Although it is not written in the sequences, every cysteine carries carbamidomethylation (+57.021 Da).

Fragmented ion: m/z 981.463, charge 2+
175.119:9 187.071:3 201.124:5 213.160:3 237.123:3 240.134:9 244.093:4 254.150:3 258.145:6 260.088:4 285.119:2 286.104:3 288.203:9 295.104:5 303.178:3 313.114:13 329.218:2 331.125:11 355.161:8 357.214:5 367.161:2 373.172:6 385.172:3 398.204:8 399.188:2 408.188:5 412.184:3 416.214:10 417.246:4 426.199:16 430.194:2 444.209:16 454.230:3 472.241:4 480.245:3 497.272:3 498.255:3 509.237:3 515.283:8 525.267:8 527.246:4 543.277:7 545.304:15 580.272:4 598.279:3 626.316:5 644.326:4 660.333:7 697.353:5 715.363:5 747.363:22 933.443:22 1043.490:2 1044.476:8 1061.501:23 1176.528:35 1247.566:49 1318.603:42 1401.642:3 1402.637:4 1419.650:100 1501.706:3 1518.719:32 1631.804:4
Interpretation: ADGSLVTAADQWSDQELR
Confidence: 99%
Next best: none in contention
Chemical formula: C82H128N24O32
Monoisotopic mass: 1960.9126 Da
Bond coverage: 16 of 17
Organism: Synechocystis sp.
Precursor neutral mass: 1960.911 Da
Residues whose order the peaks leave open: A1-D2
Peak labels: y1 = 175.119, y2 = 288.203, y3 = 417.246, y4 = 545.304, y5 = 660.333, y6 = 747.363, y7 = 933.443, y8 = 1061.501, y9 = 1176.528, y10 = 1247.566, y11 = 1318.603, y12 = 1419.650, y13 = 1518.719, y14 = 1631.804, b2 = 187.071, b3 = 244.093, b4 = 331.125, b5 = 444.209, b6 = 543.277, b7 = 644.326, b8 = 715.363, y8-H2O = 1043.490, y8-NH3 = 1044.476, y12-H2O = 1401.642, y13-NH3 = 1501.706, b4-H2O = 313.114, b5-H2O = 426.199, b6-H2O = 525.267, b7-H2O = 626.316, b8-H2O = 697.353, a5 = 416.214, a6 = 515.283, int(SL) = 201.124, int(LV) = 213.160, int(GSL-H2O) = 240.134, int(GSL) = 258.145, int(DGS) = 260.088, int(GSLV) = 357.214, int(DGSL) = 373.172, y12-H2O isotope = 1402.637

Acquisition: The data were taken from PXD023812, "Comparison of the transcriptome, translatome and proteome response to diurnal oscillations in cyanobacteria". Organism of origin: Synechocystis sp. PCC 6803 substr. GT-I. Recorded for this sample: strain: PCC 6803 substrain GT-I; material: cells; medium: BG-11; setting: turbidostat photobioreactor, artificial day-night light regime, 7% CO2. Digested with trypsin. Spectra from Q Exactive HF, fragmentation method HCD.